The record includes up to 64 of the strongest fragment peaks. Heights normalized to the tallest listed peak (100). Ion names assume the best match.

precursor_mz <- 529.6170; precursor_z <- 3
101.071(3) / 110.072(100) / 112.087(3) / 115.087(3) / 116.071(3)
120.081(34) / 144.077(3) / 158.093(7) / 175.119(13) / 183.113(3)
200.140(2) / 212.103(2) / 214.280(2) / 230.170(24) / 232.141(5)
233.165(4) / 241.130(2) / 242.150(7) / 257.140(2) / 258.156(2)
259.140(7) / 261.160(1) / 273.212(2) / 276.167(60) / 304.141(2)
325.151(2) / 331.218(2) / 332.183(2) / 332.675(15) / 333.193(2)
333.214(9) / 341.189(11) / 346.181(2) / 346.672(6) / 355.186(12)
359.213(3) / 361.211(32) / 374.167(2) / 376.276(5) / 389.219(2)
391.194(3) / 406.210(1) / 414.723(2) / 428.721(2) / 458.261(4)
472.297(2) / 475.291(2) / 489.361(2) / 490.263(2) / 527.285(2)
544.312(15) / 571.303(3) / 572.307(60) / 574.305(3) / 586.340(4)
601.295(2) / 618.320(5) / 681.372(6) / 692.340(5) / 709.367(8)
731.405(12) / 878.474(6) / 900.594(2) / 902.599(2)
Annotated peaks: 175.119 y1 | 276.167 y2 | 391.194 y3 | 490.263 y4 | 618.320 y5 | 731.405 y6 | 878.474 y7 | 361.211 b1 | 458.261 b2 | 572.307 b3 | 709.367 b4 | 355.186 b4^2 | 428.721 b5^2 | 158.093 y1-17 | 258.156 y2-18 | 259.140 y2-17 | 374.167 y3-17 | 601.295 y5-17 | 692.340 b4-17 | 346.181 b4-18^2 | 346.672 b4-17^2 | 333.214 a1 | 544.312 a3 | 681.372 a4 | 212.103 internal PN | 233.165 internal FL-28 | 242.150 internal LQ | 261.160 internal FL | 389.219 internal FLQ | 101.071 Q immonium | 110.072 H immonium | 112.087 R-17 immonium | 120.081 F immonium | 230.170 intact tag
Candidates:
  [TMT6plex]-MPNHFLQVDTR: 99%
Modified residues: a TMT 6/10/11-plex tag on the N-terminus | Precursor mass error: +3.4 ppm | From protein: Ryanodine receptor 1 (Ryr1, E9PZQ0) | Position in protein: 1609-1619 | Organism: Mus musculus

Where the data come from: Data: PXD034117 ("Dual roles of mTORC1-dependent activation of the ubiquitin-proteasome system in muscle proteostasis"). Biological source: Mus musculus. Conditions of this sample: material: skeletal muscle. Proteins were digested with trypsin. Run on Q Exactive HF.